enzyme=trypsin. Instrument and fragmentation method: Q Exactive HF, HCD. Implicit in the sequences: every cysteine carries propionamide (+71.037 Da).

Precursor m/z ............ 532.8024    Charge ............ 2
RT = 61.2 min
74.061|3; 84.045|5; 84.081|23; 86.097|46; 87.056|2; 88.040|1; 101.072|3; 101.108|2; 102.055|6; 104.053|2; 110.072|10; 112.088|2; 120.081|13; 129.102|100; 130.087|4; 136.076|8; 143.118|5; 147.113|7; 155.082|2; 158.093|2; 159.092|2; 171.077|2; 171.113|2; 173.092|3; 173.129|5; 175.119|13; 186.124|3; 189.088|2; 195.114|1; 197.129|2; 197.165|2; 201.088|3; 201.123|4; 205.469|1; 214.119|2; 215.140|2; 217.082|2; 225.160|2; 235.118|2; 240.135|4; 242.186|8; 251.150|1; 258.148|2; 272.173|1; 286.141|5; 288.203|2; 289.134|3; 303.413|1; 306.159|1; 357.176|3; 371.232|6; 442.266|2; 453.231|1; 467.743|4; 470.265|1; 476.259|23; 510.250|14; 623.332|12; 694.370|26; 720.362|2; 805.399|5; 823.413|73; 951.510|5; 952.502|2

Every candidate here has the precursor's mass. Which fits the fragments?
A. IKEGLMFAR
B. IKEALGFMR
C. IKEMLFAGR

Option B. In terms of matched b and y ions, the counts are 7 for A, 12 for B and 7 for C.

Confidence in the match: 99%
Annotated peaks: imm(E-H2O) = 84.05 | imm(K-NH3) = 84.08 | imm(L/I) = 86.10 | imm(K) = 101.11 | imm(E) = 102.06 | imm(M) = 104.05 | imm(R-NH3) = 112.09 | imm(F) = 120.08 | LG-CO internal = 143.12 | y1-NH3 = 158.09 | LG internal = 171.11 | EA-CO internal = 173.09 | y1 = 175.12 | EA internal = 201.09 | b2-NH3 = 225.16 | KE-H2O internal = 240.14 | b2 = 242.19 | KE internal = 258.15 | y2-NH3 = 289.13 | y2 = 306.16 | b3 = 371.23 | b4 = 442.27 | y3 = 453.23 | y8-NH3 2+ = 467.74 | y8 2+ = 476.26 | y4 = 510.25 | y5 = 623.33 | y6 = 694.37 | y7-H2O = 805.40 | y7 = 823.41 | y8 = 951.51